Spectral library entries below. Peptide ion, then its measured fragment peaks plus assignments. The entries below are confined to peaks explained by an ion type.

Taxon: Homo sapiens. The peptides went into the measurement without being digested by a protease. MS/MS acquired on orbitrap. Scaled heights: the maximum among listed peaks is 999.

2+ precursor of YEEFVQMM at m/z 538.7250
120.0808 999 immonium F
136.0757 409 immonium Y
150.0583 233 y1
265.1189 115 a2
281.0992 60 y2
293.1133 202 b2
375.2025 22 FVQ internal
388.1498 24 EEF-H2O internal
406.1615 55 EEF internal
422.1556 156 b3
541.2303 46 a4
569.2254 59 b4
668.2875 24 b5
Confidence: 98%

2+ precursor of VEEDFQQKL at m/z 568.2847
132.1019 147 y1
201.1233 999 a2
229.1183 431 b2
260.1973 235 y2
356.1083 77 EED-H2O internal
370.2448 174 y3-H2O
371.2277 186 y3-NH3
374.1174 41 EED internal
374.1350 65 EDF-H2O internal
388.2549 72 y3
391.1613 127 DFQ internal
392.1451 67 EDF internal
473.1866 43 b4
498.3026 152 y4-H2O
499.2861 187 y4-NH3
520.2027 55 EDFQ internal
663.3839 76 y5
778.4097 70 y6
889.4451 91 y7-H2O
1036.4949 89 y8
Confidence: 99%